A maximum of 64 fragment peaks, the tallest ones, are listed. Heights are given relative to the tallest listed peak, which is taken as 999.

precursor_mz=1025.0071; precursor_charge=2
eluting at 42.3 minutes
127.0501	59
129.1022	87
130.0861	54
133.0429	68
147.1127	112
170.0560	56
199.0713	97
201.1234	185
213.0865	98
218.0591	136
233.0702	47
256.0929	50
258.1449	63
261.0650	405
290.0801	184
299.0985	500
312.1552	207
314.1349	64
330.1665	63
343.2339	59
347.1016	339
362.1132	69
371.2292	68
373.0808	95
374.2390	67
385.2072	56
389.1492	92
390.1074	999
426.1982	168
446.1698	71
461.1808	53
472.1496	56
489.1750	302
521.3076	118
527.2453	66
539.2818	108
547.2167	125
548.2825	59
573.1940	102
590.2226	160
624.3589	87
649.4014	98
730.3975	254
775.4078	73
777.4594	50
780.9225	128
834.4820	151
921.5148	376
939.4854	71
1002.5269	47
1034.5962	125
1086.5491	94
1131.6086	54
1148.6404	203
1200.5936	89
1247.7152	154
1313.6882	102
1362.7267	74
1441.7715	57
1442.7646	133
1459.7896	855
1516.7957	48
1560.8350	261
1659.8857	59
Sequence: (+43.01)-GC(+57.02)EVTPDVNISGQKFNIK
Estimated probability: 0.99
Mods: carbamylation on the N-terminus and carbamidomethylation on C2
Elemental formula: C87H141N25O30S
Theoretical neutral mass: 2047.9997 Da
Precursor error: -0.0 ppm
Cleavages seen: 15 of 17
Measured neutral mass: 2048.000 Da
Marked peaks:
127.0501	59 = ?
129.1022	87 = y1-H2O
130.0861	54 = y1-NH3
133.0429	68 = imm C(cam)
147.1127	112 = y1
170.0560	56 = ?
199.0713	97 = ?
201.1234	185 = int VT
213.0865	98 = int PD
218.0591	136 = ?
233.0702	47 = a2
256.0929	50 = ?
258.1449	63 = int ISG
261.0650	405 = b2
290.0801	184 = int C(+57.02)E
299.0985	500 = ?
312.1552	207 = int PDV
314.1349	64 = int TPD
330.1665	63 = int EVT
343.2339	59 = ?
347.1016	339 = ?
362.1132	69 = a3
371.2292	68 = ?
373.0808	95 = ?
374.2390	67 = y3
385.2072	56 = ?
389.1492	92 = int C(+57.02)EV
390.1074	999 = b3
426.1982	168 = int PDVN
446.1698	71 = ?
461.1808	53 = a4
472.1496	56 = ?
489.1750	302 = b4
521.3076	118 = y4
527.2453	66 = ?
539.2818	108 = int PDVNI
547.2167	125 = ?
548.2825	59 = ?
573.1940	102 = ?
590.2226	160 = b5
624.3589	87 = y11^2
649.4014	98 = y5
730.3975	254 = y13^2
775.4078	73 = ?
777.4594	50 = y6
780.9225	128 = y14^2
834.4820	151 = y7
921.5148	376 = y8
939.4854	71 = ?
1002.5269	47 = ?
1034.5962	125 = y9
1086.5491	94 = ?
1131.6086	54 = y10-NH3
1148.6404	203 = y10
1200.5936	89 = ?
1247.7152	154 = y11
1313.6882	102 = ?
1362.7267	74 = y12
1441.7715	57 = y13-H2O
1442.7646	133 = y13-NH3
1459.7896	855 = y13
1516.7957	48 = ?
1560.8350	261 = y14
1659.8857	59 = ?

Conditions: The sample derives from Homo sapiens. Sample details: clinical group: histologically normal; time: fetal; material: testis; extract: basic reversed-phase peptide fractionation; method: basic reversed-phase fractionation, LTQ Orbitrap Elite; fraction: 01. Proteolysis: trypsin. Ions fragmented via HCD.